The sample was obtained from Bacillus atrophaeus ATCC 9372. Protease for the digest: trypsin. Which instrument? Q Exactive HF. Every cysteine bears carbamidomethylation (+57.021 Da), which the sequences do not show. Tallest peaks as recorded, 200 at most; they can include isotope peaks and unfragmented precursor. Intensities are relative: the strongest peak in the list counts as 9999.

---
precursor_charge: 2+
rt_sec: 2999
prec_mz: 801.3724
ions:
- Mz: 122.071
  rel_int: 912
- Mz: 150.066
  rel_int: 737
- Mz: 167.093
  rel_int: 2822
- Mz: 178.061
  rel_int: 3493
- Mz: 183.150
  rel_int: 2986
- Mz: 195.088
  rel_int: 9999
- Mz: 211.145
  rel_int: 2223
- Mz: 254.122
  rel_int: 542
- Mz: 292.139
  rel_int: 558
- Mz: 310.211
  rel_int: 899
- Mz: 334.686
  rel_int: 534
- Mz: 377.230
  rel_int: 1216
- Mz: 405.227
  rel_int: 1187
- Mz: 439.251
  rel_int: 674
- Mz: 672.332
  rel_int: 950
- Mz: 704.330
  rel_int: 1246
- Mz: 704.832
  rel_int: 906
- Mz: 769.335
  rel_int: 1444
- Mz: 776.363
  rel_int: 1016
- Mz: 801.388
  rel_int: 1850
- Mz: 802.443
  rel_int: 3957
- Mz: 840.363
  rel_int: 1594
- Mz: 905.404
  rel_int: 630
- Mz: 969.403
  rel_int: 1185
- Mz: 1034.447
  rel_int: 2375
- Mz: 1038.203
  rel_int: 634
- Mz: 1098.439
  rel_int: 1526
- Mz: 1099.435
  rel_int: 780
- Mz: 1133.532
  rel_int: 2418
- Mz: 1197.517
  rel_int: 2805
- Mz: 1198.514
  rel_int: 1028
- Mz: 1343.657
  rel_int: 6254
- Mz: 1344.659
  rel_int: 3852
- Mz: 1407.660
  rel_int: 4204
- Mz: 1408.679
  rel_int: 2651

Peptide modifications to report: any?
Yes. Modification(s): oxidation on M13.

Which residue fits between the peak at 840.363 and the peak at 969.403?
Spacing 129.040 -> glutamate (E), residue mass 129.043.

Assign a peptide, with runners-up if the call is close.
GHPIVEEAGFENM(ox)R (confident, 99%)

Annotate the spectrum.
167.093 a2 | 183.150 int. PI-CO | 195.088 b2 | 211.145 int. PI | 292.139 b3 | 310.211 int. PIV | 377.230 a4 | 405.227 b4 | 439.251 int. PIVE | 672.332 y12-CH4SO^2 | 704.330 y12^2 | 704.832 y12^2 iso1 | 769.335 y6 | 776.363 y7-CH4SO | 840.363 y7 | 905.404 y8-CH4SO | 969.403 y8 | 1034.447 y9-CH4SO | 1098.439 y9 | 1099.435 y9 iso1 | 1197.517 y10 | 1198.514 y10 iso1 | 1343.657 y12-CH4SO | 1344.659 y12-CH4SO iso1 | 1407.660 y12

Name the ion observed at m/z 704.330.
The ion at m/z 704.330 is y12^2, corresponding to the last 12 residues (PIVEEAGFENMR), charge 2+.

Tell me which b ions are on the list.
b2, b3 and b4.

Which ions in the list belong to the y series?
y6, y7, y8, y9, y10 and y12.